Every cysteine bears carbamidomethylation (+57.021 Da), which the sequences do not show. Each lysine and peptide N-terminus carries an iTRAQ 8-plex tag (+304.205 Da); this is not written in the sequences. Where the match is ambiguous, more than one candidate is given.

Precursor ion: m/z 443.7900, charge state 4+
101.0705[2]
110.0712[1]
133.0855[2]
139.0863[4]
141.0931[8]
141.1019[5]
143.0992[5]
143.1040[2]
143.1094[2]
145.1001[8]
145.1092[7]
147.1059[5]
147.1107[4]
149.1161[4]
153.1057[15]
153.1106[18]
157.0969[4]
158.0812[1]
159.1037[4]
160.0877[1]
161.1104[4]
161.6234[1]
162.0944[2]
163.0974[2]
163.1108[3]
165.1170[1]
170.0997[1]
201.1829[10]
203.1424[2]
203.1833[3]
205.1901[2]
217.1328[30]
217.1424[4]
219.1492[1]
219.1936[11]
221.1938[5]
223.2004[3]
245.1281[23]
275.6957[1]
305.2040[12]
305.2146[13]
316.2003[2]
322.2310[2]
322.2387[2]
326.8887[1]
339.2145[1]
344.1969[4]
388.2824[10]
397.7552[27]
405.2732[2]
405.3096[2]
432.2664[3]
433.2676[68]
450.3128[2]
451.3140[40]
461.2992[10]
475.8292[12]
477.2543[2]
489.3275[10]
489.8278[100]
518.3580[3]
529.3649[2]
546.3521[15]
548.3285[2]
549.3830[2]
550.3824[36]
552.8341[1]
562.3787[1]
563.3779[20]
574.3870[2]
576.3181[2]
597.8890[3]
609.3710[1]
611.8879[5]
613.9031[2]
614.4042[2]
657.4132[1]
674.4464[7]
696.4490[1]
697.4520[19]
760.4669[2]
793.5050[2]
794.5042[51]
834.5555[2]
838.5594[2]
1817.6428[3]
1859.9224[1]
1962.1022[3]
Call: QLKPFVK [near certain, 99%]
Explained intensity: 61%; Cleavages seen: 6 of 6
Peak annotations:
  101.0705 immonium Q
  217.1328 PF-CO internal
  245.1281 PF internal
  275.6957 y2++
  305.2146 intact tag
  344.1969 PFV internal
  397.7552 y4++
  405.2732 a1
  433.2676 b1
  451.3140 y1
  489.8278 b3++
  518.3580 a2
  546.3521 b2
  550.3824 y2
  611.8879 b5++
  613.9031 y5++
  614.4042 y5++ M+1
  697.4520 y3
  794.5042 y4

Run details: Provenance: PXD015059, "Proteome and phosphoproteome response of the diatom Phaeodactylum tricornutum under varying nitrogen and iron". The biological source of the sample is Phaeodactylum tricornutum. The sample: material: cells; fraction: fraction 1. Instrument used: LTQ Orbitrap Velos.